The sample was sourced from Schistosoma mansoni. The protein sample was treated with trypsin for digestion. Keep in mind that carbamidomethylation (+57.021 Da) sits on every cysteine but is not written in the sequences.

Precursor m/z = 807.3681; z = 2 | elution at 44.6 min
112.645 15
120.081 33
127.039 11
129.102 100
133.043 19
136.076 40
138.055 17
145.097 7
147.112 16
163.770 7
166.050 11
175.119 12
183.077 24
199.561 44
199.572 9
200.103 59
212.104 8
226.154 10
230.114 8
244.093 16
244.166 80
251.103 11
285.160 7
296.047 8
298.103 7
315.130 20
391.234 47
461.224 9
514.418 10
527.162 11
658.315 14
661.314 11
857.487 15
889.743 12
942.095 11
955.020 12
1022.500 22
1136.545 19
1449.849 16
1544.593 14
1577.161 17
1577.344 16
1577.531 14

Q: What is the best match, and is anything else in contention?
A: AQDYNCQTIEFPK (0.99)

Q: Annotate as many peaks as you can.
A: 120.081 is Imm-F; 129.102 is y1-H2O; 133.043 is Imm-C(cam); 136.076 is Imm-Y; 147.112 is y1; 183.077 is b2-NH3; 200.103 is b2; 212.104 is int(QT-H2O); 226.154 is y2-H2O; 230.114 is int(QT); 244.093 is int(QD); 244.166 is y2; 298.103 is b3-NH3; 315.130 is b3; 391.234 is y3; 1022.500 is y8; 1136.545 is y9

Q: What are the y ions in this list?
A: y1, y2, y3, y8 and y9.